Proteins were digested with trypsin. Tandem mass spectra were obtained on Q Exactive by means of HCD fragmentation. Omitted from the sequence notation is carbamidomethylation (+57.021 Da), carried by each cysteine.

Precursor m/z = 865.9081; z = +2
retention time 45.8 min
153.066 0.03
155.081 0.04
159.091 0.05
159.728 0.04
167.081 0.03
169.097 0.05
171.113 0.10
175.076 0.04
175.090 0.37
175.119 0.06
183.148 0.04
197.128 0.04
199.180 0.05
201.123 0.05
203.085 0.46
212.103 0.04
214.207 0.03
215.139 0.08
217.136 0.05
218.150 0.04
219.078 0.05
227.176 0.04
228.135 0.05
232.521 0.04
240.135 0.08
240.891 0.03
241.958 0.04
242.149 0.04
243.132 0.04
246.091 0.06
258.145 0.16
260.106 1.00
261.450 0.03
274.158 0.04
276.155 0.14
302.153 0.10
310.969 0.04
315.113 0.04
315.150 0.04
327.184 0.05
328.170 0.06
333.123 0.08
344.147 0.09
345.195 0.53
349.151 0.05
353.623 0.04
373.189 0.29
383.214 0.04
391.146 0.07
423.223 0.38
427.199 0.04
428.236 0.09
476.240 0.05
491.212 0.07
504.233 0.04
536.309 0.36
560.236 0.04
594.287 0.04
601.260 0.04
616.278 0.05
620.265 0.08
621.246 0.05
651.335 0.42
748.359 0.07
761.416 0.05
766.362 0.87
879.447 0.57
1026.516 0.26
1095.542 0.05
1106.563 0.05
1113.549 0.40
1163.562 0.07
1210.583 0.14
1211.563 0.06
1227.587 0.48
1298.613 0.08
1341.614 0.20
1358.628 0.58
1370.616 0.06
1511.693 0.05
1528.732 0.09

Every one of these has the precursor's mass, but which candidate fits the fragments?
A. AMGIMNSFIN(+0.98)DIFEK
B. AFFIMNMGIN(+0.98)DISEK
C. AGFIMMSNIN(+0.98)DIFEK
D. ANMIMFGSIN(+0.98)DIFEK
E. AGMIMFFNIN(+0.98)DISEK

Option A: AMGIMNSFIN(+0.98)DIFEK.

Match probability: 99%
Fragment annotation:
* 171.113 = internal GI
* 175.090 = a2
* 203.085 = b2
* 246.091 = internal MN
* 258.145 = y2-H2O
* 260.106 = b3
* 276.155 = y2
* 302.153 = internal MGI
* 315.113 = internal MNS-H2O
* 333.123 = internal MNS
* 344.147 = internal IN(+0.98)D
* 345.195 = a4
* 349.151 = internal NSF
* 373.189 = b4
* 423.223 = y3
* 476.240 = a5
* 491.212 = internal FIN(+0.98)D
* 504.233 = b5
* 536.309 = y4
* 651.335 = y5
* 748.359 = y6-H2O
* 766.362 = y6
* 879.447 = y7
* 1026.516 = y8
* 1095.542 = y9-H2O
* 1113.549 = y9
* 1227.587 = y10
* 1341.614 = y11-NH3
* 1358.628 = y11
* 1511.693 = y13-NH3
* 1528.732 = y13